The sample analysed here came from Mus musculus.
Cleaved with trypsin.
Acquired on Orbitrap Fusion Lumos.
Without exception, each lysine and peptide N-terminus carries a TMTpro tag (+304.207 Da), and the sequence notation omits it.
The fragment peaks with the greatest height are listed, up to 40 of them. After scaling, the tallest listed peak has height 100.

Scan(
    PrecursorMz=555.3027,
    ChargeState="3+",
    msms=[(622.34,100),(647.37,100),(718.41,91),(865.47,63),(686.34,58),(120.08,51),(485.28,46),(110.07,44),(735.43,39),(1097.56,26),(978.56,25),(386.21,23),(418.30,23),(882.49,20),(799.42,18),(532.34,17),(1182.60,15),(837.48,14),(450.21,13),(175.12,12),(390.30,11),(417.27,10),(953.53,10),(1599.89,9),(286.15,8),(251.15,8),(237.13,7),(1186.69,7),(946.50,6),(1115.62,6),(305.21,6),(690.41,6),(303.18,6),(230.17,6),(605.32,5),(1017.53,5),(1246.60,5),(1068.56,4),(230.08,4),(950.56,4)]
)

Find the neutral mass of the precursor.
The calculation (m/z − 1.00728) × 3 returns 1662.886 Da.

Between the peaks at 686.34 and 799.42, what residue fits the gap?
The spacing of 113.08 matches leucine or isoleucine (L/I), whose residue mass is 113.08.

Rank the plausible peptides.
INDAFLHVM(ox)QR 99%

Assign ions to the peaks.
- immonium H, 110.07
- immonium F, 120.08
- y1, 175.12
- int. ND, 230.08
- int. HV, 237.13
- int. LH, 251.15
- y2-17, 286.15
- y2, 303.18
- cleaved tag, 305.21
- y3-64, 386.21
- a1, 390.30
- b1, 418.30
- y3, 450.21
- y4-64, 485.28
- b2, 532.34
- y5-64, 622.34
- b3, 647.37
- y5, 686.34
- a4, 690.41
- b4, 718.41
- y6-64, 735.43
- y6, 799.42
- a5, 837.48
- b5, 865.47
- y7-64, 882.49
- y7, 946.50
- a6, 950.56
- y8-64, 953.53
- b6, 978.56
- y8, 1017.53
- y9-64, 1068.56
- b7, 1115.62
- y10-64, 1182.60
- y10, 1246.60

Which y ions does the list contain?
y1, y2, y3, y5, y6, y7, y8 and y10.